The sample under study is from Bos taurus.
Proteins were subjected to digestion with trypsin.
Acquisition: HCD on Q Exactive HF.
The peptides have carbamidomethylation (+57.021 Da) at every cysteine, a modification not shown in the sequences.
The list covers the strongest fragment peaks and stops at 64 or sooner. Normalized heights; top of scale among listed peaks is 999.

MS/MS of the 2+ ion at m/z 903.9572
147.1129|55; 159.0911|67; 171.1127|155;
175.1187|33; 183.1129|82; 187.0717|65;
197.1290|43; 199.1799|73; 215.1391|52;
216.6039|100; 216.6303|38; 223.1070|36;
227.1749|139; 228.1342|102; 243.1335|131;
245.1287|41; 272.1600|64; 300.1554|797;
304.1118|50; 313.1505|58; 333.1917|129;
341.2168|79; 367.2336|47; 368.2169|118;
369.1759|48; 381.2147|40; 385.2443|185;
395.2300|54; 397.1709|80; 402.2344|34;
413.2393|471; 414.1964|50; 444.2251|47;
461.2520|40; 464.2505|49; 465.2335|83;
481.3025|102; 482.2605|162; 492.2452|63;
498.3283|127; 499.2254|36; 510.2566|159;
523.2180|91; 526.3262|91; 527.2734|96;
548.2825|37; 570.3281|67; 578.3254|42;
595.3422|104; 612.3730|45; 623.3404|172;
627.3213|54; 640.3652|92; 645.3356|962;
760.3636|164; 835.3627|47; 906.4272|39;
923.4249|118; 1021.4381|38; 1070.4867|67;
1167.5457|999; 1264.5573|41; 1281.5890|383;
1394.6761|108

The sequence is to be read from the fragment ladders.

For precursor m/z 903.9572 and charge 2+: neutral mass 1805.900 Da.

Beginning at water plus a proton (19.018), read the y ions from the C-terminus:
y1 147.1129: +128.0951 = K
y2 333.1917: +186.0788 = W
y3 461.2520: +128.0603 = Q
y4 548.2825: +87.0305 = S
y5 645.3356: +97.0531 = P
y6 760.3636: +115.0280 = D
y7 923.4249: +163.0613 = Y
y8 1070.4867: +147.0618 = F
y9 1167.5457: +97.0590 = P
y10 1281.5890: +114.0433 = N
y11 1394.6761: +113.0871 = L/I
The last y ion falls 412.23 short of MH+, which corresponds to a stretch of undetermined residues

The b ladder begins at 1.007 (a proton) and is read from the N-terminus:
b2 171.1127: +170.1054 = a mass that would fit A + V, or G + L/I
b3 300.1554: +129.0427 = E
b4 413.2393: +113.0839 = L/I
b5 526.3262: +113.0869 = L/I
b6 640.3652: +114.0390 = N

Together the steps give [gap 170.1054]ELLNPFYDPSQWK, with each open stretch written as its mass. L stands for leucine or isoleucine, which have the same mass.

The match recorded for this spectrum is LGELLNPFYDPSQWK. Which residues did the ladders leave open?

- LG: calculated 170.106, observed 170.1054
The peptide's calculated mass is 1805.899 Da.

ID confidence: very high
Assigned peaks: [(147.1129, "y1"), (333.1917, "y2"), (461.2520, "y3"), (548.2825, "y4"), (645.3356, "y5"), (760.3636, "y6"), (923.4249, "y7"), (1070.4867, "y8"), (1167.5457, "y9"), (1281.5890, "y10"), (1394.6761, "y11"), (171.1127, "b2"), (300.1554, "b3"), (413.2393, "b4"), (526.3262, "b5"), (640.3652, "b6"), (444.2251, "y3-NH3"), (627.3213, "y5-H2O"), (1264.5573, "y10-NH3"), (395.2300, "b4-H2O"), (623.3404, "b6-NH3"), (272.1600, "a3"), (385.2443, "a4"), (498.3283, "a5"), (612.3730, "a6"), (187.0717, "int. GE"), (199.1799, "int. LL-CO"), (215.1391, "int. EL-CO"), (227.1749, "int. LL"), (228.1342, "int. LN"), (243.1335, "int. EL"), (245.1287, "int. PF"), (313.1505, "int. PSQ"), (341.2168, "int. LLN"), (523.2180, "int. PFYD"), (159.0911, "immonium W")]